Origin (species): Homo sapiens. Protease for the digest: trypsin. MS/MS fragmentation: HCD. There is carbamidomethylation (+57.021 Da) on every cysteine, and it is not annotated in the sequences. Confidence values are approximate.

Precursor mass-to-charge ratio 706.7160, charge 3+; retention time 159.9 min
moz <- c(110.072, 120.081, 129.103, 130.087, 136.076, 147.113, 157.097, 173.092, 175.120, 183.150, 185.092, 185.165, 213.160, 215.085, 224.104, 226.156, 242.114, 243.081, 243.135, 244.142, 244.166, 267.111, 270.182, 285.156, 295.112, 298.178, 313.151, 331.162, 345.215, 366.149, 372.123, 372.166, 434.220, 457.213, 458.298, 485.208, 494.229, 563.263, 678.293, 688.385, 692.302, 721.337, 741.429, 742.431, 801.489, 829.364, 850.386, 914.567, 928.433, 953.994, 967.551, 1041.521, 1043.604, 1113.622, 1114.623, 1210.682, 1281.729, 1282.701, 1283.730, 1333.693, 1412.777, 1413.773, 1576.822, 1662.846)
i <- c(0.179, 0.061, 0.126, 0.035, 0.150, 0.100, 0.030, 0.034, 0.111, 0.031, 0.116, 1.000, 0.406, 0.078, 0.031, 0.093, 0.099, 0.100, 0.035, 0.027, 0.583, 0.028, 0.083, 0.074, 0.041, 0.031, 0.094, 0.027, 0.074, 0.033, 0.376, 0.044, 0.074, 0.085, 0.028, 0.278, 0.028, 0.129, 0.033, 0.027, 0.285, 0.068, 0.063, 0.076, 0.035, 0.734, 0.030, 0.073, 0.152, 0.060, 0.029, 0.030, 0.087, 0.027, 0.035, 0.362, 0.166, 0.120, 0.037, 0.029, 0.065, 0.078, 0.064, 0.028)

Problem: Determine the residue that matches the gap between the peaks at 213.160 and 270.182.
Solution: The residue mass of glycine (G) is 57.021, which matches the gap of 57.022.

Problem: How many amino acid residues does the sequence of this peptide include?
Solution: Residues: 20.

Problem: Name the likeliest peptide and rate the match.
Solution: IVGTTAYMAPEALRGEITPK
Est. probability: 0.99
Not ruled out: n/a

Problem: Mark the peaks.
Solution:
- 129.103: y1-H2O
- 130.087: y1-NH3
- 136.076: imm(Y)
- 147.113: y1
- 157.097: int VG
- 173.092: int TA
- 185.165: a2
- 213.160: b2
- 226.156: y2-H2O
- 243.135: int EI
- 244.166: y2
- 270.182: b3
- 295.112: int YM
- 331.162: int GTTA
- 345.215: y3
- 366.149: int AYM
- 458.298: y4
- 967.551: y9-NH3
- 1113.622: y10
- 1114.623: y10 13C
- 1210.682: y11
- 1281.729: y12